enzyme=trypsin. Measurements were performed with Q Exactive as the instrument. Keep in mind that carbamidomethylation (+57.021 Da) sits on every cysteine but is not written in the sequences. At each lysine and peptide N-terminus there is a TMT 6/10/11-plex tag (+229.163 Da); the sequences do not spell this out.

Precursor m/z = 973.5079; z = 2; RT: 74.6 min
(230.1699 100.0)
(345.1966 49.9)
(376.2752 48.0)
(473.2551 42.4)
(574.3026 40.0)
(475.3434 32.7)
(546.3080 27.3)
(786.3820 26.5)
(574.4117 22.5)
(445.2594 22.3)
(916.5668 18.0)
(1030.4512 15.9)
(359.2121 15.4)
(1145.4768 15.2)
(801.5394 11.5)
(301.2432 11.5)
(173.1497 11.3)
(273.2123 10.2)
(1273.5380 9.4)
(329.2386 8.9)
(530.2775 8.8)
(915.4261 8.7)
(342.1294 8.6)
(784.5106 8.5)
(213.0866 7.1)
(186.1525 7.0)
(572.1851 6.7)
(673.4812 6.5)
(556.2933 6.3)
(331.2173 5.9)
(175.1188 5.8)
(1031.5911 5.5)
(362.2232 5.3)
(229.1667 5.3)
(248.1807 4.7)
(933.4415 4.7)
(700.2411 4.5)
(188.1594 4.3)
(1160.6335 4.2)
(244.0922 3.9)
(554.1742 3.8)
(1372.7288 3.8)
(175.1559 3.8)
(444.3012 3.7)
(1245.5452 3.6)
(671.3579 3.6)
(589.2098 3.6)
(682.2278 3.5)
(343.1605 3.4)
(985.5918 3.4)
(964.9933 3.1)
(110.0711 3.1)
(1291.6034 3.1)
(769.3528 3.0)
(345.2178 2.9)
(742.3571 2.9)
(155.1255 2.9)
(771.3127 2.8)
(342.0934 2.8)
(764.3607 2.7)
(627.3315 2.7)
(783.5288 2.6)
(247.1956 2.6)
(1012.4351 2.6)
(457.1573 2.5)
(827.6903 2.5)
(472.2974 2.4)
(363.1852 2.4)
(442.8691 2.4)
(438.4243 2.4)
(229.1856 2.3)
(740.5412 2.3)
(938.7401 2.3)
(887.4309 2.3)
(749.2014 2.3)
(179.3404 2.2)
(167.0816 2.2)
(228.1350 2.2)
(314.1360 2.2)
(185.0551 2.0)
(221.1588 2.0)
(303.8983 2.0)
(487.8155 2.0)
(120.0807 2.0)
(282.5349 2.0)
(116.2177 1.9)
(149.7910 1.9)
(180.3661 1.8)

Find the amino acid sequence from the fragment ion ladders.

In neutral form, the 2+ precursor at m/z 973.5079 has a mass of 1945.001 Da.

y series, read from the C-terminus, starting from water plus a proton (19.018):
y1 376.2752: +357.2574 = K(+229.16)
y2 475.3434: +99.0682 = V
y3 574.4117: +99.0683 = V
y4 673.4812: +99.0695 = V
y5 801.5394: +128.0582 = Q
y6 916.5668: +115.0274 = D
y7 1031.5911: +115.0243 = possibly D
y8 1160.6335: +129.0424 = E
Delta (MH+ - last y): 785.38 = residues left unassigned

Take a proton (1.007) as the start and read the b series from the N-terminus:
b1 345.1966: +344.1893 = D with the terminal +229.16
b2 473.2551: +128.0585 = Q
b3 574.3026: +101.0475 = T
b4 671.3579: +97.0553 = P
b5 786.3820: +115.0241 = D
b6 915.4261: +129.0441 = E
b7 1030.4512: +115.0251 = possibly D
b8 1145.4768: +115.0256 = D
b9 1273.5380: +128.0612 = Q

So far the sequence reads DQTPDE<gap 115.0251>DQVVVK, with masses in place of the unread parts.

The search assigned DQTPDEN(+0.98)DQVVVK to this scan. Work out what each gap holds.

- N(+0.98): calculated 115.027, observed 115.0251
The whole peptide comes to 1945.005 Da, against 1945.001 measured.

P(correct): 0.99
Annotation:
376.2752 y1+
475.3434 y2+
574.4117 y3+
673.4812 y4+
801.5394 y5+
916.5668 y6+
1031.5911 y7+
1160.6335 y8+
345.1966 b1+
473.2551 b2+
574.3026 b3+
671.3579 b4+
786.3820 b5+
915.4261 b6+
1030.4512 b7+
1145.4768 b8+
1273.5380 b9+
784.5106 y5-NH3+
556.2933 b3-H2O+
769.3528 b5-NH3+
1012.4351 b7-H2O+
445.2594 a2+
546.3080 a3+
887.4309 a6+
1245.5452 a9+
964.9933 prec-NH3++
213.0866 int(PD)
228.1350 int(QV)
244.0922 int(DQ)
314.1360 int(TPD)
342.1294 int(PDE)
343.1605 int(DQV)
457.1573 int(PDEN(+0.98))
572.1851 int(PDEN(+0.98)D)
700.2411 int(PDEN(+0.98)DQ)
230.1699 tag ion